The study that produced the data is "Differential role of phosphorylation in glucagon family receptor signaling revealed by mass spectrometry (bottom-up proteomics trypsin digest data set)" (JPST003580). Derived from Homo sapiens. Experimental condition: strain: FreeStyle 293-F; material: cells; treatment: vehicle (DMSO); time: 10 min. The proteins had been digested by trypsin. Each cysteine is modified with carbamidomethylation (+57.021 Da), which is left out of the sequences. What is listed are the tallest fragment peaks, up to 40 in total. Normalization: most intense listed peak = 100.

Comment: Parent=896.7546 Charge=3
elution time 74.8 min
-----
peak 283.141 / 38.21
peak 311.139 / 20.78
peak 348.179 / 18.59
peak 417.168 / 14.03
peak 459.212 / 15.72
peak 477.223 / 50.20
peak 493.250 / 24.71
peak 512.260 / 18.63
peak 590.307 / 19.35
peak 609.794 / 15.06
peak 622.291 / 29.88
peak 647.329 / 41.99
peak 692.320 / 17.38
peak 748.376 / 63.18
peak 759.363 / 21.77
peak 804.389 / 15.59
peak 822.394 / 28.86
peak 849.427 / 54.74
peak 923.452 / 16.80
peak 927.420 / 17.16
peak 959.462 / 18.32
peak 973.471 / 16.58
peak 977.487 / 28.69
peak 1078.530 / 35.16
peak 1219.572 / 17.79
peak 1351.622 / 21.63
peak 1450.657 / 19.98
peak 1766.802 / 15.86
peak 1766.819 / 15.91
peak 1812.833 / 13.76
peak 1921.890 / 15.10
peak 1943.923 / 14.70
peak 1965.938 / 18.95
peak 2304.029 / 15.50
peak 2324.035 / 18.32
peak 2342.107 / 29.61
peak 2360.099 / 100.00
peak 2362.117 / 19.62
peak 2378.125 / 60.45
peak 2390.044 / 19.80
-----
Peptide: YFPDVTVTWEVDGTTQTTGIENSK
Estimated probability: 99%
Modifications: none
Mass error: -6.8 ppm
Cleavages seen: 14 of 23
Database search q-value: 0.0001
Observed mass: 2687.242 Da
Interpreted peaks: a2 = 283.141 | b2 = 311.139 | y3 = 348.179 | y4-H2O = 459.212 | y4 = 477.223 | y5 = 590.307 | y12-H2O^2 = 609.794 | b5 = 622.291 | y6 = 647.329 | y7 = 748.376 | b7-H2O = 804.389 | b7 = 822.394 | y8 = 849.427 | b8 = 923.452 | y9-H2O = 959.462 | y9 = 977.487 | y10 = 1078.530 | y12-NH3 = 1219.572 | y13 = 1351.622 | y18 = 1965.938 | b21-NH3 = 2324.035 | y22-H2O = 2360.099 | y22 = 2378.125